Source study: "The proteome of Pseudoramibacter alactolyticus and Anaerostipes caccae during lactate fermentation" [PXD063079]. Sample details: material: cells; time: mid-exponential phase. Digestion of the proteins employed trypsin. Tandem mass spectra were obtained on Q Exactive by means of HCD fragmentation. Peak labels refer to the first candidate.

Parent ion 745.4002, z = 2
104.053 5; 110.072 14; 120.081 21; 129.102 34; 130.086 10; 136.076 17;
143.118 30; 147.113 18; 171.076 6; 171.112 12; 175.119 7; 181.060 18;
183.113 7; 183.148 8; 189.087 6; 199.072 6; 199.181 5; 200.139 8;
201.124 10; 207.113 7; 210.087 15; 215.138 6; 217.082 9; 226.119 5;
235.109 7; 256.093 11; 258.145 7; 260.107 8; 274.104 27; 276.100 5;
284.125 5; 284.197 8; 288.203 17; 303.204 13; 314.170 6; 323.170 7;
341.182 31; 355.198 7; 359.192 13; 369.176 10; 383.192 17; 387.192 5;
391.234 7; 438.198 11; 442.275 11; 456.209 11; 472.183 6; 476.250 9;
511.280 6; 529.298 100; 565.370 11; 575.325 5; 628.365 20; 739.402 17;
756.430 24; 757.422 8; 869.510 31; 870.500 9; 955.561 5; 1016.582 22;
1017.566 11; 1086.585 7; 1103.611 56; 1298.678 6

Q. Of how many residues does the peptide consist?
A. It contains 14 residues.

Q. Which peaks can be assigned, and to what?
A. 120.081 [Imm-F]; 129.102 [y1-H2O+]; 130.086 [y1-NH3+]; 143.118 [GI-CO internal]; 147.113 [y1+]; 171.112 [GI internal]; 183.113 [IS-H2O internal]; 189.087 [a2+]; 199.072 [b2-H2O+]; 201.124 [IS internal]; 207.113 [SF-CO internal]; 217.082 [b2+]; 235.109 [SF internal]; 256.093 [b3-H2O+]; 258.145 [SGI internal]; 274.104 [b3+]; 284.125 [PEG internal]; 303.204 [y3+]; 359.192 [a4+]; 369.176 [b4-H2O+]; 383.192 [VPEG internal]; 387.192 [b4+]; 456.209 [b5-H2O+]; 476.250 [SFIQ internal]; 529.298 [y5+]; 628.365 [y6+]; 739.402 [y7-NH3+]; 756.430 [y7+]; 869.510 [y8+]; 1016.582 [y9+]; 1086.585 [y10-NH3+]; 1103.611 [y10+]

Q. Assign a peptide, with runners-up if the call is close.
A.
1) ESGISFIQVPEGVK: 99%

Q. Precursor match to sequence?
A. From the calculated m/z, 745.3985, an error of +2.3 ppm follows.

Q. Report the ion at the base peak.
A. m/z 529.298 is identified as y5+, representing the last 5 residues (PEGVK), charge 1+.